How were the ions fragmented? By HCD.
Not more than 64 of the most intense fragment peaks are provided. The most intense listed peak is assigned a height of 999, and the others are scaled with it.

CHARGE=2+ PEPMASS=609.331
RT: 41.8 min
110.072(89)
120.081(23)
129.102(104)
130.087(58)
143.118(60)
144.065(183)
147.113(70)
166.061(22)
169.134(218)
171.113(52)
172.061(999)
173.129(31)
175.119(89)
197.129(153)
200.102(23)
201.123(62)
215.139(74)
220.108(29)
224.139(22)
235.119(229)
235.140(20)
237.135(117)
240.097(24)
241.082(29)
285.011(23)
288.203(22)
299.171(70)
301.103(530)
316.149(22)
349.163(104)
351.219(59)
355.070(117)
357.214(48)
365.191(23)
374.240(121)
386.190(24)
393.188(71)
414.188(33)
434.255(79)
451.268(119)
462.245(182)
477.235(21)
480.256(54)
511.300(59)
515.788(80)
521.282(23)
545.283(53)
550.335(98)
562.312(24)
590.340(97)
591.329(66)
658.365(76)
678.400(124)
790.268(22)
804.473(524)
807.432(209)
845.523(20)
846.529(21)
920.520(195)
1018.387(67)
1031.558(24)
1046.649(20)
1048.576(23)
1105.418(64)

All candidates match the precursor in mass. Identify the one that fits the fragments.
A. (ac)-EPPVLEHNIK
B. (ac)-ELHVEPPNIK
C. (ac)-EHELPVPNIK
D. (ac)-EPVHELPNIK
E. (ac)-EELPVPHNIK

E
Ion types: b and y; matched: 4 for A, 3 for B, 3 for C, 4 for D and 7 for E.

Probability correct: 0.99
Ion assignments: 147.113 (y1), 374.240 (y3), 511.300 (y4), 804.473 (y7), 172.061 (b1), 301.103 (b2), 414.188 (b3), 129.102 (y1-H2O), 130.087 (y1-NH3), 357.214 (y3-NH3), 591.329 (y5-NH3), 144.065 (a1), 386.190 (a3), 169.134 (PV-CO internal), 197.129 (PV internal), 235.119 (PH internal), 349.163 (PHN internal), 365.191 (HNI internal), 462.245 (PHNI internal), 545.283 (PVPHN internal), 658.365 (PVPHNI internal), 110.072 (H immonium)